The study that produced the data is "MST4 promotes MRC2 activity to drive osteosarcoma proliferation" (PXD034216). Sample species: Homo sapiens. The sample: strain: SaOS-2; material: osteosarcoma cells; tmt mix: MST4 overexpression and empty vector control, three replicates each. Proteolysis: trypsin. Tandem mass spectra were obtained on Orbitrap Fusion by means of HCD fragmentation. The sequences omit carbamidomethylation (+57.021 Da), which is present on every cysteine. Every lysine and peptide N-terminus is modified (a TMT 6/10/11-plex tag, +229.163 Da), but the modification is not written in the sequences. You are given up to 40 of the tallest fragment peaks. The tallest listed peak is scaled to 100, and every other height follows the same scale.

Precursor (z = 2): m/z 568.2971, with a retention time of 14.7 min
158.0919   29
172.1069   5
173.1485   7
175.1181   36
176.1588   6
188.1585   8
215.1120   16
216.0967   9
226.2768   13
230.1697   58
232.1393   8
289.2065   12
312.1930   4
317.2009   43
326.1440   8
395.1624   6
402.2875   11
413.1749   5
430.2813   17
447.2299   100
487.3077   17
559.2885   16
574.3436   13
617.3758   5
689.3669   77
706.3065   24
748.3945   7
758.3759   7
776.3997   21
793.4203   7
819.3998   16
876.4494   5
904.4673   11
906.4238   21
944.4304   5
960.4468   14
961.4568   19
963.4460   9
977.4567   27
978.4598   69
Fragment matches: 158.0919 (y1-NH3), 175.1181 (y1), 215.1120 (y2-NH3), 216.0967 (int. SQ), 230.1697 (intact tag), 232.1393 (y2), 289.2065 (a1), 317.2009 (b1), 402.2875 (a2), 430.2813 (b2), 447.2299 (y4), 487.3077 (b3), 559.2885 (precursor-H2O²⁺), 574.3436 (b4), 689.3669 (b5), 706.3065 (y7), 758.3759 (b6-H2O), 776.3997 (b6), 819.3998 (y8), 904.4673 (b7)
Best candidate: SIGSDSQGR
Reliability: very strong, 99%
Other contenders: none found
Modified residues: only the fixed ones | Elemental formula: C42[13C]4H79N14[15N]O18 | Monoisotopic mass: 1134.5832 Da | Error: -3.1 ppm | Intensity explained: 68% | Backbone bonds with an ion: 8 of 8 | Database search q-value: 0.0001 | Protein match: Pericentriolar material 1 protein (PCM1, Q15154)